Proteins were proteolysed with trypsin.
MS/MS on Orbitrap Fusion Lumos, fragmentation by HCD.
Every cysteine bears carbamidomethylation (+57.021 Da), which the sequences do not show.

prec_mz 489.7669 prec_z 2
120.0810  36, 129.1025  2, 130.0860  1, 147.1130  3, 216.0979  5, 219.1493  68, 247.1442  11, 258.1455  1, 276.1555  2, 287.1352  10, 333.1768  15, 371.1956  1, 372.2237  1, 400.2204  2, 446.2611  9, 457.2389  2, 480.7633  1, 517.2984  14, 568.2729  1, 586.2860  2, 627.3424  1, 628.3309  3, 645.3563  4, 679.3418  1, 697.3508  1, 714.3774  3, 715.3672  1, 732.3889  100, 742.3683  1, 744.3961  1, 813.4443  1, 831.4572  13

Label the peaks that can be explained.
* 147.1130 = y1 +K
* 276.1555 = y2 +E
* 333.1768 = y3 +G
* 446.2611 = y4 +L
* 517.2984 = y5 +A
* 645.3563 = y6 +Q
* 732.3889 = y7 +S
* 831.4572 = y8 +V
* 247.1442 = b2 +FV
* 129.1025 = y1-H2O
* 130.0860 = y1-NH3
* 258.1455 = y2-H2O
* 627.3424 = y6-H2O
* 628.3309 = y6-NH3
* 714.3774 = y7-H2O
* 715.3672 = y7-NH3
* 813.4443 = y8-H2O
* 219.1493 = a2
* 480.7633 = parent-H2O 2+
* 216.0979 = internal SQ
* 287.1352 = internal SQA
* 371.1956 = internal ALGE
* 400.2204 = internal SQAL
* 120.0810 = F immonium

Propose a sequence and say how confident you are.
1. FVSQALGEK (0.99)